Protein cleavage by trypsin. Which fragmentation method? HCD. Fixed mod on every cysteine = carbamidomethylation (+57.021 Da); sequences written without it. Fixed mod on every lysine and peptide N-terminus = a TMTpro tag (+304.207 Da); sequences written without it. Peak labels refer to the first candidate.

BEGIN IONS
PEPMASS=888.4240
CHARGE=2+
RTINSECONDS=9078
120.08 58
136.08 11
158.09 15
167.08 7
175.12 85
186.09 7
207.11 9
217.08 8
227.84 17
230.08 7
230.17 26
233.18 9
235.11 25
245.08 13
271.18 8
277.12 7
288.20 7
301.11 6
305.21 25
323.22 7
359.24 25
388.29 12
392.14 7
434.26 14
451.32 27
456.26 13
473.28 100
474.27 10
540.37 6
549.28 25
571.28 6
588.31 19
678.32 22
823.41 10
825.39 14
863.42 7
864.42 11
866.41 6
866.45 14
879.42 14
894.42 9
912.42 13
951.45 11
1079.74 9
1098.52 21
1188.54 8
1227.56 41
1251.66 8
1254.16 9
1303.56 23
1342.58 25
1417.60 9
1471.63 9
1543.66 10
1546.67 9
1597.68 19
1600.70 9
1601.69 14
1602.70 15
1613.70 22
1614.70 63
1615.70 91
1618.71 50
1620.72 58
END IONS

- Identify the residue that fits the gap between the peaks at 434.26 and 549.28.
  Gap of 115.02 observed, consistent with residue mass 115.03 for asparagine (N) with deamidation.

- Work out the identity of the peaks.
  - y1, 175.12
- y2, 288.20
- y3, 359.24
- y4, 473.28
- y5, 588.31
- y7, 864.42
- y8, 951.45
- y9, 1098.52
- y10, 1227.56
- y11, 1342.58
- b1, 434.26
- b2, 549.28
- b3, 678.32
- b4, 825.39
- b5, 912.42
- b7, 1188.54
- b8, 1303.56
- b9, 1417.60
- y1-17, 158.09
- y2-17, 271.18
- y4-17, 456.26
- y5-17, 571.28
- b5-18, 894.42
- prec-18^2+, 879.42
- int. NA, 186.09
- int. FS-28, 207.11
- int. N[Deamidated]E-28, 217.08
- int. DN, 230.08
- int. FS, 235.11
- int. N[Deamidated]E, 245.08
- int. EF, 277.12
- int. DNA, 301.11
- int. N[Deamidated]EF, 392.14
- imm F, 120.08
- tag ion, 305.21

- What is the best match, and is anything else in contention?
  EN[Deamidated]EFSFEDNAIR [0.99]